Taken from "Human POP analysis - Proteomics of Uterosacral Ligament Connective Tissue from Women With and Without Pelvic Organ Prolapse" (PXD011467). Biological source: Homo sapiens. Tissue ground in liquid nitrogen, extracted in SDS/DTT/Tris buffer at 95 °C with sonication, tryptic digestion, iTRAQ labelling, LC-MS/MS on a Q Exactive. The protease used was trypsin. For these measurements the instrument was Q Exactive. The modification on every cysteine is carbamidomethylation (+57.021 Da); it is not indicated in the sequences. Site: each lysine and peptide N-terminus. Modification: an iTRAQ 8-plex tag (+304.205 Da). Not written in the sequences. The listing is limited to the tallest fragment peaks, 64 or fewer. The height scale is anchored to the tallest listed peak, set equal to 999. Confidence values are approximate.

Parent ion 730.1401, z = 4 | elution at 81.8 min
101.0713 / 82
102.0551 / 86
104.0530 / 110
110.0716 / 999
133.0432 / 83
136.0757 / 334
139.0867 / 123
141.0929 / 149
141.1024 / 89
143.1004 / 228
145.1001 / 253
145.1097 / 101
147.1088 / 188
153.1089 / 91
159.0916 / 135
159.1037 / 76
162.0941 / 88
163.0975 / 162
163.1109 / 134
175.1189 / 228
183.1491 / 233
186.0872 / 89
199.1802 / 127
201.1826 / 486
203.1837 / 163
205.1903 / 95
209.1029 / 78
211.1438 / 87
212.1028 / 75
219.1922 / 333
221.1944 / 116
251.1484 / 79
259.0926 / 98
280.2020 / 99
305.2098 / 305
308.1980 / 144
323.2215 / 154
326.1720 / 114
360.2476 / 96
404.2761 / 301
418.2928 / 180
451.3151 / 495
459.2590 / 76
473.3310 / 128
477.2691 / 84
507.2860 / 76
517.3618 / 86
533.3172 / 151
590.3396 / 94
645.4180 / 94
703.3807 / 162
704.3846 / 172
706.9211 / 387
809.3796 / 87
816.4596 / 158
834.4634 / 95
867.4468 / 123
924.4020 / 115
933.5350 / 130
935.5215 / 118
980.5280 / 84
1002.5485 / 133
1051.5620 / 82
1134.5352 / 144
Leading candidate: LDGNYLKPPIPLDLMM(ox)CFR
Chance of being right: 45%
Alternative assignments: LDGNYLKPPIPLDLM(ox)MCFR (45%)
Protein match: Prolargin (PRELP, P51888)
Protein positions: 357-375
Annotation (first sequence):
immonium M 104.0530
immonium C(cam) 133.0432
immonium Y 136.0757
y1 175.1189
intact tag 305.2098
b1 418.2928
b2 533.3172
b3 590.3396
b4 704.3846
b7(2+) 706.9211
y6-CH4SO 809.3796
b5 867.4468
y7-CH4SO 924.4020
b6 980.5280
y9-CH4SO 1134.5352